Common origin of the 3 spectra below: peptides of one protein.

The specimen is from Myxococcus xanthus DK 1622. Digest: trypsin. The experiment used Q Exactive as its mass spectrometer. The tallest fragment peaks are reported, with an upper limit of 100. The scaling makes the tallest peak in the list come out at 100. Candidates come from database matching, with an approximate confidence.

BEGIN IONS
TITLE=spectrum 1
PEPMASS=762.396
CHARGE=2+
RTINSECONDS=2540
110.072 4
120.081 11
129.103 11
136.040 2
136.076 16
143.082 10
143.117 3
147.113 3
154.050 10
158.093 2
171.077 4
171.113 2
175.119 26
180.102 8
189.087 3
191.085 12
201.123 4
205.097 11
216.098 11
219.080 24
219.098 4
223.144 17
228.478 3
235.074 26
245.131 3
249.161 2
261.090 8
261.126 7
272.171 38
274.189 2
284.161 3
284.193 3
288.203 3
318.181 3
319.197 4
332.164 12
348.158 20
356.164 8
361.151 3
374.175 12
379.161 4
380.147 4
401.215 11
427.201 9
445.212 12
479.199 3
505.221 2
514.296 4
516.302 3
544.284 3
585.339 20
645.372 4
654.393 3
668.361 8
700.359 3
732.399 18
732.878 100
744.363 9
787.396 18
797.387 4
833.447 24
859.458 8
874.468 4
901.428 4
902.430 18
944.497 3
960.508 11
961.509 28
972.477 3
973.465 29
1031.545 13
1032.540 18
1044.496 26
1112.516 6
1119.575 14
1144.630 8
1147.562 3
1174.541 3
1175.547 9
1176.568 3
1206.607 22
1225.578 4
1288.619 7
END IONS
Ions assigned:
mz,ion
120.081,immonium F
158.093,y1-NH3
175.119,y1
205.097,b2
288.203,y2
318.181,b3
645.372,y6
732.399,y7
833.447,y8
961.509,y9
1032.540,y10
1119.575,y11
1206.607,y12
Rank 1: FGISSAQTSSQAALR
Reliability: 99%
Other candidates: n/a

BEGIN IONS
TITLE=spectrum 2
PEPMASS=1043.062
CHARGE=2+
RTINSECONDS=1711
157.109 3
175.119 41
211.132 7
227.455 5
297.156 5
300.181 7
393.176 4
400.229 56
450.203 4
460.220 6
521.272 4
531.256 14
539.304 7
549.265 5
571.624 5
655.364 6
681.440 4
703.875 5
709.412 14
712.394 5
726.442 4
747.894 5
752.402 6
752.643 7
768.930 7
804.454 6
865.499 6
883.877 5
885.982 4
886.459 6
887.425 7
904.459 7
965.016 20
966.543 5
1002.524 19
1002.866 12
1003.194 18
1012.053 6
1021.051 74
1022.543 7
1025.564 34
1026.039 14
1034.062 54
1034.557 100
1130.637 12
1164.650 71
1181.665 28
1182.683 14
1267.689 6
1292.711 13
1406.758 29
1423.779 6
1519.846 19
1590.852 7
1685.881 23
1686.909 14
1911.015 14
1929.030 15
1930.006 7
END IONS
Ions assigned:
mz,ion
157.109,y1-H2O
175.119,y1
297.156,b4-H2O
393.176,int GTYA
400.229,y3
460.220,b5-H2O
521.272,a6
531.256,b6-H2O
539.304,y4-NH3
549.265,b6
655.364,y12²⁺
703.875,y13-NH3²⁺
709.412,y6-NH3
712.394,y13²⁺
726.442,y6
768.930,y14²⁺
804.454,y15²⁺
865.499,y8-NH3
885.982,y16²⁺
886.459,b9-H2O
887.425,b9-NH3
904.459,b9
965.016,y18²⁺
966.543,y9-NH3
1034.062,p-H2O²⁺
1034.557,p-NH3²⁺
1164.650,y11-NH3
1181.665,y11
1292.711,y12-NH3
1406.758,y13-NH3
1423.779,y13
1519.846,y14-NH3
1590.852,y15-NH3
1685.881,b17
1911.015,b19
1929.030,y18
Rank 1: GVGTYALNQPTTGVGIRPQR
Reliability: 99%
Other candidates: n/a

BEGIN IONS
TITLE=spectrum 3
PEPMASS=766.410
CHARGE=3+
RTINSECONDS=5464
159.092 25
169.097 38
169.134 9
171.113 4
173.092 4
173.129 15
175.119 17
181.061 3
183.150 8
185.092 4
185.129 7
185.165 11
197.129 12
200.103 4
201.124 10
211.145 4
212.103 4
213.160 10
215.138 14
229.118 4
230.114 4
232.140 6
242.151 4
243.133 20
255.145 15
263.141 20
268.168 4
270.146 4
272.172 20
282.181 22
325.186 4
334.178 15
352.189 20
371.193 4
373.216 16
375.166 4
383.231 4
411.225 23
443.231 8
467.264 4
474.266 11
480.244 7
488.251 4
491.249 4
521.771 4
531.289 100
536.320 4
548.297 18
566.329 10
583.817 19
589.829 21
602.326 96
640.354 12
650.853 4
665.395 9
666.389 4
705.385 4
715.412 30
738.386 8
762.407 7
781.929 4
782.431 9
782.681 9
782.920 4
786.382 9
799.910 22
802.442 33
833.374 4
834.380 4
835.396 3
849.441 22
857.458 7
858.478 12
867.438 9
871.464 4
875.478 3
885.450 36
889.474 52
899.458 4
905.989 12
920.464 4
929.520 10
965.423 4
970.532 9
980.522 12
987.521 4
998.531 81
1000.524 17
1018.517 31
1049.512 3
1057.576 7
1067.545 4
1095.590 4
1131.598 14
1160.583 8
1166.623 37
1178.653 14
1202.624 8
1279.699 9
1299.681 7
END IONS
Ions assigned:
mz,ion
169.097,int PA
173.129,int LS-CO
175.119,y1
183.150,int LP-CO
185.129,int AL
185.165,a2
201.124,int LS
211.145,int LP
212.103,int AGT-H2O
213.160,b2
215.138,int LE-CO
230.114,int AGT
242.151,int LAG
243.133,int LE
255.145,y2-NH3
272.172,y2
282.181,b3-H2O
373.216,y3
411.225,int PALE
443.231,b8²⁺
474.266,y4
531.289,y5
536.320,b5
548.297,b10²⁺
583.817,b11²⁺
602.326,y6
640.354,b12²⁺
715.412,y7
738.386,b7
802.442,y8
857.458,a8
867.438,b8-H2O
871.464,y9-H2O
885.450,b8
889.474,y9
970.532,a9
980.522,b9-H2O
998.531,b9
1018.517,y10
1095.590,b10
1131.598,y11
1166.623,b11
1202.624,y12
1279.699,b12
1299.681,y13
Rank 1: VLSVHSDFLPALESSLAGTTPR
Reliability: 99%
Other candidates: n/a

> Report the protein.
FTP domain-containing protein (MXAN_3676, Q1D660).

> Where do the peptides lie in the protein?
FGISSAQTSSQAALR (54-68), VLSVHSDFLPALESSLAGTTPR (170-191), GVGTYALNQPTTGVGIRPQR (534-553).

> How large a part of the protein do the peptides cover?
57 of 697 residues (8%).